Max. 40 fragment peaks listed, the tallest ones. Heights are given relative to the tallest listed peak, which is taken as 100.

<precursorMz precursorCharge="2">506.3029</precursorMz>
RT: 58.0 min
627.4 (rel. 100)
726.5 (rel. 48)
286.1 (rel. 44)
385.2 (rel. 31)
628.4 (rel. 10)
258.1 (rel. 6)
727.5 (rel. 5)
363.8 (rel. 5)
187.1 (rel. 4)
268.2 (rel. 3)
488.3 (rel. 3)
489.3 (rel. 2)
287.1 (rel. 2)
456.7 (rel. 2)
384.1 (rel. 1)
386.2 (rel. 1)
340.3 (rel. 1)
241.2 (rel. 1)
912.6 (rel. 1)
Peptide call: VWVPIIER
Confidence: very likely
Mods: none | Precursor mass error: -0.1 ppm | Matched intensity: 94% | Taxon: Haloferax volcanii
Interpreted peaks: 627.4 y5 | 726.5 y6 | 363.8 y6^2 | 912.6 y7 | 286.1 b2 | 385.2 b3 | 268.2 b2-18 | 258.1 a2 | 386.2 b3 13C | 628.4 y5 13C | 727.5 y6 13C

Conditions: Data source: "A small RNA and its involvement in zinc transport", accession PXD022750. The biological source of the sample is Haloferax volcanii. Sample conditions: strain: H66; genotype: wild type; material: cells; extract: cytosolic fraction; medium: Hv-Ca medium with uracil; time: exponential phase (OD650 0.6-0.74). Proteins were cut into peptides with trypsin. These are CID spectra acquired on LTQ Orbitrap Velos. Low-resolution MS/MS; allow 0.5 m/z on fragment masses.